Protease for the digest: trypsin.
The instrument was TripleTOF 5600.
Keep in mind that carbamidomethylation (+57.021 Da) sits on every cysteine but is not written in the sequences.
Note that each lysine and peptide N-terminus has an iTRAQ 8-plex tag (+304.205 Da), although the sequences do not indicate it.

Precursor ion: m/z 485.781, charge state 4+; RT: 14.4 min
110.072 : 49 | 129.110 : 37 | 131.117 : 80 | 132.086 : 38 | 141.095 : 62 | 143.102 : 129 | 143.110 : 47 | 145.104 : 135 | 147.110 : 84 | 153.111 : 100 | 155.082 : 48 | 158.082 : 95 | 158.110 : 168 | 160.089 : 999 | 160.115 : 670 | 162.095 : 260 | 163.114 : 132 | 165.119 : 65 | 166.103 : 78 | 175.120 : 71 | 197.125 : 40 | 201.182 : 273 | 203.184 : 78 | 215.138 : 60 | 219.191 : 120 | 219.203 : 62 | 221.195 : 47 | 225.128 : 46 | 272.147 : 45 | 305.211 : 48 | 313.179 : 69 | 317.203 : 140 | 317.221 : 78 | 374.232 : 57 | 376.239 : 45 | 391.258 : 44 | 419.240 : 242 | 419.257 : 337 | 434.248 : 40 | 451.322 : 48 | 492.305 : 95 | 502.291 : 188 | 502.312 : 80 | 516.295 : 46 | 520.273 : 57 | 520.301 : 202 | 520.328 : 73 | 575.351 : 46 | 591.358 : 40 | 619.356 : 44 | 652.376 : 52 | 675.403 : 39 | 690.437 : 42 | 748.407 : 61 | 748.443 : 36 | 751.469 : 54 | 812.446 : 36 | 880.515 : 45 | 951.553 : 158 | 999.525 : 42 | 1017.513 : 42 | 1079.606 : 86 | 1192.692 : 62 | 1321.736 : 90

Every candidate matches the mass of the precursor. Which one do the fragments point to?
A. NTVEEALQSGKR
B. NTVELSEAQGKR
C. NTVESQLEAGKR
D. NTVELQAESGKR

Best fit: D

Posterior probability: 99%
Fragment ions:
419.257	b1
520.301	b2
502.291	b2-H2O
951.553	y6
492.305	a2
1321.736	y9
1079.606	y7
175.120	y1
1192.692	y8
748.407	b4
751.469	y4
305.211	intact tag
880.515	y5
376.239	y4(2+)
391.258	a1